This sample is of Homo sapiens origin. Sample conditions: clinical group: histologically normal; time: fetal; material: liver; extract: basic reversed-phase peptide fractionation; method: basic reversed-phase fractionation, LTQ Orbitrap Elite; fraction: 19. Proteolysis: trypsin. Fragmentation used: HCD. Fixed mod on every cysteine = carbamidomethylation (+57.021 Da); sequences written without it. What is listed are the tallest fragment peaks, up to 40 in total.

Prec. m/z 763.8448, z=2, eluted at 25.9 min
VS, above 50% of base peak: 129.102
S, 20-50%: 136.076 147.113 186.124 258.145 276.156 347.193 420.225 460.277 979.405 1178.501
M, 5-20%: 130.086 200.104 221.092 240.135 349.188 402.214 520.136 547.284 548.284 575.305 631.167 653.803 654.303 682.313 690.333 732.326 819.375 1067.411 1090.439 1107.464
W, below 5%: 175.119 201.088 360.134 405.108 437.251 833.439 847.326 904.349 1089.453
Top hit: YGKAQCEDDLAEK
Assignment confidence: 0.99
Other candidates: -
Mods: only the fixed ones
Elemental formula: C63H99N17O25S
Theoretical neutral mass: 1525.6719 Da
Intensity explained: 91%
Protein: Aspartyl/asparaginyl beta-hydroxylase (ASPH, Q12797)
Organism: Homo sapiens
Precursor neutral mass: 1525.675 Da
Stretches of unproven order: none
Peaks accounted for:
y1-H2O	129.102
internal GK	186.124
b4	420.225
y1	147.113
y3	347.193
y2-H2O	258.145
y4	460.277
y10	1178.501
y2	276.156
y8	979.405
Y immonium	136.076
y1-NH3	130.086
b4-H2O	402.214
b3	349.188
y5	575.305
y9-NH3	1090.439
internal CEDD	520.136
b9	1067.411
b5	548.284
y6	690.333
y9	1107.464
y7	819.375
y11(2+) M+1	654.303
y11(2+)	653.803
y12(2+)	682.313
internal AQ	200.104
b2	221.092
internal AE	201.088
internal AQC	360.134
y9-H2O	1089.453
internal CED	405.108